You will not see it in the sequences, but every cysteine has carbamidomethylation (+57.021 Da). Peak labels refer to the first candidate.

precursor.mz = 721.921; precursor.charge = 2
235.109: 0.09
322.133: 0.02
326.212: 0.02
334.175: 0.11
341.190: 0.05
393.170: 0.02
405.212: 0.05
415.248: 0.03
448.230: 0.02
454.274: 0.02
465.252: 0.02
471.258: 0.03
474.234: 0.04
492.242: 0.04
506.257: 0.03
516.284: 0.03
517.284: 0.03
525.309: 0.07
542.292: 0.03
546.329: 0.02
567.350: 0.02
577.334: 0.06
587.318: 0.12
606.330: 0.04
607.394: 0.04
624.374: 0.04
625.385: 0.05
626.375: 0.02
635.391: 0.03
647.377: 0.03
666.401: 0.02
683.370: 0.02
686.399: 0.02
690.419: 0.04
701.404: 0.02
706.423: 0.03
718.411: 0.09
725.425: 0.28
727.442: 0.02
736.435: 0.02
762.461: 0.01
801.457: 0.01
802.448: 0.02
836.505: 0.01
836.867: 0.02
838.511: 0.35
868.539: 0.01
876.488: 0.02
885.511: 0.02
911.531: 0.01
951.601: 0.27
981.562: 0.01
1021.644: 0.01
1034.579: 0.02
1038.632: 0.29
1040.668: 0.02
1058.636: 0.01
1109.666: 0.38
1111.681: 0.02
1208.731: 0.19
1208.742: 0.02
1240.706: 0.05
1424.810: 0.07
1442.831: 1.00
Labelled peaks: 235.109: b2; 334.175: b3; 341.190: y3; 405.212: b4; 454.274: y4; 474.234: b5-H2O; 492.242: b5; 525.309: y5; 546.329: y11-H2O^2+; 587.318: b6-H2O; 624.374: y6; 686.399: y13^2+; 690.419: a7; 718.411: b7; 725.425: y7; 801.457: b8-H2O; 838.511: y8; 951.601: y9; 1038.632: y10; 1109.666: y11; 1208.731: y12; 1442.831: precursor
Peptide: AYVASLLTVALHGK (near certain)
Modifications: none | Bonds covered: 11 of 13 | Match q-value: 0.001 | Protein match: Plexin-B1 (Plxnb1, Q8CJH3) | Taxon: Mus musculus

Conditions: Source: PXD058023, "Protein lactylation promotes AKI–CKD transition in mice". The sample comes from Mus musculus. Proteins were digested with trypsin. These spectra were measured on timsTOF Pro. Where isotope peaks gave a fragment's charge, it was converted to its singly charged m/z.